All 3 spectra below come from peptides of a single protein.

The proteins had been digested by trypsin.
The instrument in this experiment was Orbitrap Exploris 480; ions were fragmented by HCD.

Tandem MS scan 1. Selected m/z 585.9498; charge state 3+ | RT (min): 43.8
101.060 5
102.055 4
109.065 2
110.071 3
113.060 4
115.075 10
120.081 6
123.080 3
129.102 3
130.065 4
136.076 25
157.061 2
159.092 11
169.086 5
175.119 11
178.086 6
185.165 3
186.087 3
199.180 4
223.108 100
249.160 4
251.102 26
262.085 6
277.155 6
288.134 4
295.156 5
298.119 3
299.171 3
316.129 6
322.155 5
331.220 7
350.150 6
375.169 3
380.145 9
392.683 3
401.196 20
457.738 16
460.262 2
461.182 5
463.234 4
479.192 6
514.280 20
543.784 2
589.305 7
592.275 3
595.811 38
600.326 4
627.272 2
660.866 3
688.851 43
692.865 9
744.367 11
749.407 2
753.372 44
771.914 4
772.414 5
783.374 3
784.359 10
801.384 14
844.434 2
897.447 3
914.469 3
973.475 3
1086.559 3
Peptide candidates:
1) SYEWYLLPDEERR | high
Fragment ions:
101.060 5 none
102.055 4 imm. E
109.065 2 none
110.071 3 none
113.060 4 none
115.075 10 none
120.081 6 none
123.080 3 none
129.102 3 none
130.065 4 none
136.076 25 imm. Y
157.061 2 none
159.092 11 imm. W
169.086 5 none
175.119 11 y1
178.086 6 none
185.165 3 none
186.087 3 none
199.180 4 none
223.108 100 a2
249.160 4 int YL-CO
251.102 26 b2
262.085 6 none
277.155 6 int YL
288.134 4 int EW-CO
295.156 5 y4++
298.119 3 int EW-H2O
299.171 3 none
316.129 6 int EW
322.155 5 int WY-CO
331.220 7 y2
350.150 6 int WY
375.169 3 none
380.145 9 b3
392.683 3 y6-NH3++
401.196 20 y6++
457.738 16 y7++
460.262 2 y3
461.182 5 int YEW-H2O
463.234 4 int WYL
479.192 6 int YEW
514.280 20 y8++
543.784 2 none
589.305 7 y4
592.275 3 int EWYL
595.811 38 y9++
600.326 4 none
627.272 2 int PDEER
660.866 3 none
688.851 43 y10++
692.865 9 none
744.367 11 y11-H2O++
749.407 2 none
753.372 44 y11++
771.914 4 none
772.414 5 none
783.374 3 y6-H2O
784.359 10 y6-NH3
801.384 14 y6
844.434 2 none
897.447 3 y7-NH3
914.469 3 y7
973.475 3 none
1086.559 3 none

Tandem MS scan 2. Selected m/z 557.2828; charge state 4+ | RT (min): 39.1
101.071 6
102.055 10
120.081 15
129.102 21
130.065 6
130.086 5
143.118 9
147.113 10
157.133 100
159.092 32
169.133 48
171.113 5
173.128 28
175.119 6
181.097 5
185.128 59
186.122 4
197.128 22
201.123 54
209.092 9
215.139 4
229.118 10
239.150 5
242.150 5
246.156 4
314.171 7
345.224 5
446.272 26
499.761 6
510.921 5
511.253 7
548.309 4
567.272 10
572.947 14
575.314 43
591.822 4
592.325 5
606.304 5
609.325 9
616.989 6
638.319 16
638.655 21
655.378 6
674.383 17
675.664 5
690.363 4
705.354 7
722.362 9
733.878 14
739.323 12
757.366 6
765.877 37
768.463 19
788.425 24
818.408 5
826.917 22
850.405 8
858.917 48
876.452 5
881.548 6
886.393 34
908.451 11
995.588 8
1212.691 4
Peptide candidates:
1) ALEPVWSNM[Oxidation]ALHRPAEFNK | high
Fragment ions:
101.071 6 none
102.055 10 imm. E
120.081 15 imm. F
129.102 21 y1-H2O
130.065 6 none
130.086 5 y1-NH3
143.118 9 none
147.113 10 y1
157.133 100 a2
159.092 32 imm. W
169.133 48 int PV-CO
171.113 5 none
173.128 28 none
175.119 6 none
181.097 5 none
185.128 59 b2
186.122 4 none
197.128 22 int PV
201.123 54 none
209.092 9 none
215.139 4 none
229.118 10 none
239.150 5 none
242.150 5 none
246.156 4 none
314.171 7 b3
345.224 5 none
446.272 26 none
499.761 6 y8++
510.921 5 y13+++
511.253 7 y17++++
548.309 4 none
567.272 10 none
572.947 14 y14+++
575.314 43 none
591.822 4 y10++
592.325 5 y10++ iso1
606.304 5 none
609.325 9 none
616.989 6 none
638.319 16 y16+++
638.655 21 y16+++ iso1
655.378 6 none
674.383 17 none
675.664 5 none
690.363 4 y12-CH4SO++
705.354 7 y6
722.362 9 y12++
733.878 14 y13-CH4SO++
739.323 12 none
757.366 6 y13-NH3++
765.877 37 y13++
768.463 19 none
788.425 24 none
818.408 5 none
826.917 22 y14-CH4SO++
850.405 8 y14-NH3++
858.917 48 y14++
876.452 5 y15-CH4SO++
881.548 6 none
886.393 34 none
908.451 11 y15++
995.588 8 none
1212.691 4 none
Another precursor seems to contribute: SLQKPTILNVETVAR (3+, m/z 556.99): 175.119 y1, 201.123 b2, 246.156 y2, 345.224 y3, 446.272 y4, 575.314 y5, 655.378 b6, 674.383 y6, 768.463 b7, 788.425 y7, 881.548 b8, 995.588 b9, 1212.691 y11

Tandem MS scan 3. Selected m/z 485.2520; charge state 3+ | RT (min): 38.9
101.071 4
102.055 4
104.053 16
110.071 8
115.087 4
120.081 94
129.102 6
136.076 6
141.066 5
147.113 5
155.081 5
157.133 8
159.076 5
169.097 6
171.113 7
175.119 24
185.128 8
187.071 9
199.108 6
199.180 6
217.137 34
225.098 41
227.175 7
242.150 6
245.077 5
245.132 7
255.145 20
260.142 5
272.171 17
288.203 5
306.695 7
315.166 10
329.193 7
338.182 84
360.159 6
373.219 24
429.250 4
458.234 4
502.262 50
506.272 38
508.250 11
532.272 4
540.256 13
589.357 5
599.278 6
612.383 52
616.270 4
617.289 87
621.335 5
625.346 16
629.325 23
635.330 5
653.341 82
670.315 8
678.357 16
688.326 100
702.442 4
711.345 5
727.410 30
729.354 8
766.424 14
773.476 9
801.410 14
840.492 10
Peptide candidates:
1) SHIPAFLADETPR | high
Fragment ions:
101.071 4 none
102.055 4 imm. E
104.053 16 none
110.071 8 imm. H
115.087 4 none
120.081 94 imm. F
129.102 6 none
136.076 6 none
141.066 5 none
147.113 5 none
155.081 5 none
157.133 8 int LA-CO
159.076 5 int AD-CO
169.097 6 int PA
171.113 7 int TP-CO
175.119 24 y1
185.128 8 int LA
187.071 9 int AD
199.108 6 int TP
199.180 6 none
217.137 34 none
225.098 41 b2
227.175 7 none
242.150 6 none
245.077 5 int DE
245.132 7 none
255.145 20 y2-NH3
260.142 5 none
272.171 17 y2
288.203 5 none
306.695 7 none
315.166 10 none
329.193 7 none
338.182 84 b3
360.159 6 none
373.219 24 y3
429.250 4 int IPAF
458.234 4 none
502.262 50 y4
506.272 38 b5
508.250 11 none
532.272 4 none
540.256 13 none
589.357 5 none
599.278 6 y5-H2O
612.383 52 none
616.270 4 none
617.289 87 y5
621.335 5 none
625.346 16 a6
629.325 23 none
635.330 5 b6-H2O
653.341 82 b6
670.315 8 y6-H2O
678.357 16 none
688.326 100 y6
702.442 4 none
711.345 5 none
727.410 30 none
729.354 8 none
766.424 14 b7
773.476 9 none
801.410 14 y7
840.492 10 none

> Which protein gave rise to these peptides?
Coproheme decarboxylase (chdC, A0A2A2ULI4, Streptomyces albidoflavus).

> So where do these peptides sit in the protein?
ALEPVWSNMALHRPAEFNK (103-121), SHIPAFLADETPR (122-134), SYEWYLLPDEERR (145-157).

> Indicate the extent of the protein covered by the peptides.
45 of 238 amino acid residues (19%).